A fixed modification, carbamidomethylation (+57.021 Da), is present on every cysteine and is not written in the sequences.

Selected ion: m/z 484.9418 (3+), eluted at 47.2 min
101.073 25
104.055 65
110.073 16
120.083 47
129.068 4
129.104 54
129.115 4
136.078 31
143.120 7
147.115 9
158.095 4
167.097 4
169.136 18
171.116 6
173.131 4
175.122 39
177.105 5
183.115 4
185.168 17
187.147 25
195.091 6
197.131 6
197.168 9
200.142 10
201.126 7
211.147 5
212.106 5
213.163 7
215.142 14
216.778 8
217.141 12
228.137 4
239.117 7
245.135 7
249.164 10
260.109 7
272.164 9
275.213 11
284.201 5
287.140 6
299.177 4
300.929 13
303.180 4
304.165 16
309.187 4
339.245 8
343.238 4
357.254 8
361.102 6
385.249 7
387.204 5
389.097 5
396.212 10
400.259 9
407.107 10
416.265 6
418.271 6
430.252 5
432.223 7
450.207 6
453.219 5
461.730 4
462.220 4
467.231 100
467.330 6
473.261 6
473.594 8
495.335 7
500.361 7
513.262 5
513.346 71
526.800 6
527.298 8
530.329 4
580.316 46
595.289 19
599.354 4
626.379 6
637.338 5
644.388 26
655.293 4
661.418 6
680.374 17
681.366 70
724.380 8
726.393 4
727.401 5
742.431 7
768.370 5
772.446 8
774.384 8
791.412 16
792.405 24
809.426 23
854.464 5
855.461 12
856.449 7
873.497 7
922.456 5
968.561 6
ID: KTLGLMQTLYER, probability 0.99
Monoisotopic mass: 1451.7806 Da
Precursor mass error: +15.8 ppm
Bond coverage: 9 of 11
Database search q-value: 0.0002
Observed mass: 1451.804 Da
Annotated peaks: 101.07 imm(Q) | 104.06 imm(M) | 129.12 imm(R) | 136.08 imm(Y) | 143.12 internal LG-CO | 158.10 y1-NH3 | 171.12 internal LG | 175.12 y1 | 187.15 internal TL-CO | 197.13 internal TL-H2O | 215.14 internal TL | 217.14 internal LM-CO | 245.14 internal LM | 260.11 internal MQ | 272.16 internal TLG | 284.20 internal LGL | 287.14 y2-NH3 | 304.17 y2 | 343.24 b3 | 385.25 internal TLGL | 396.21 y6-H2O^2 | 400.26 b4 | 450.21 y3-NH3 | 461.73 y7-H2O^2 | 462.22 y7-NH3^2 | 467.23 y3 | 495.34 b5-H2O | 513.35 b5 | 580.32 y4 | 626.38 b6-H2O | 644.39 b6 | 681.37 y5 | 772.45 b7 | 791.41 y6-H2O | 792.41 y6-NH3 | 809.43 y6 | 873.50 b8 | 922.46 y7-H2O

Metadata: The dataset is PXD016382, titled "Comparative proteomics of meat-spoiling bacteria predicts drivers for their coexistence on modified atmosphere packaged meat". The sample: material: bacterial cells; medium: meat simulation medium; time: exponential growth phase. Enzyme: trypsin. Fragment spectra were generated by HCD and measured on Q Exactive HF-X.